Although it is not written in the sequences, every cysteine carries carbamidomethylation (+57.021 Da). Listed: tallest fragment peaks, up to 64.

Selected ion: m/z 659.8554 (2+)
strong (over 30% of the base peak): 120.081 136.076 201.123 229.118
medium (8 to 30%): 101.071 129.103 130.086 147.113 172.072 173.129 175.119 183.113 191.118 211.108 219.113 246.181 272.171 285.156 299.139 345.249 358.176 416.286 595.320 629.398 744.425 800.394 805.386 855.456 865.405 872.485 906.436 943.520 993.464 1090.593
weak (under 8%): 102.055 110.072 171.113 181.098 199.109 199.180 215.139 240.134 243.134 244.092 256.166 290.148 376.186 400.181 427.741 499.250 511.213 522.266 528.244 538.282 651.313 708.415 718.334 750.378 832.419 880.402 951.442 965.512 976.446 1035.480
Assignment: EVFAQDNVAVVK (high)
Theoretical neutral mass: 1317.6929 Da
Mass error: +2.6 ppm
Share of listed intensity explained: 58%
Bonds covered: 9 of 11
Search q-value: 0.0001
Protein match: Cystathionine beta-synthase (MXAN_2041, Q1DAQ3)
Fragment assignments: y1 147.113, y2 246.181, y3 345.249, y4 416.286, y6 629.398, y7 744.425, y8 872.485, y9 943.520, y10 1090.593, b2 229.118, b3 376.186, y1-H2O 129.103, y1-NH3 130.086, y8-NH3 855.456, y8-H2O²⁺ 427.741, b2-H2O 211.108, b3-H2O 358.176, a1 102.055, a2 201.123, internal-VA 171.113, internal-FA-CO 191.118, internal-FA 219.113, internal-QD 244.092, internal-DNVA 400.181, immonium Q 101.071, immonium F 120.081
Another precursor seems to contribute: GNLETPSLSMDR, 2+, precursor 660.32. Ions: b2 172.072, y1 175.119, b3 285.156, y2 290.148, y7 805.386, y8 906.436, y9 1035.480

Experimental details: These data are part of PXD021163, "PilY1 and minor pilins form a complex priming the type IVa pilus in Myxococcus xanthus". The specimen is from Myxococcus xanthus DK 1622. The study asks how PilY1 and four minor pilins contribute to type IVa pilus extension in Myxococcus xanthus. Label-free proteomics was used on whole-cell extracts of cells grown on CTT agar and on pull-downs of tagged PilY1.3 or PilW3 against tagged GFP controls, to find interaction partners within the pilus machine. The sample: strain: DK1622 derivative. Digestion protease: trypsin. Instrument of acquisition: Q Exactive.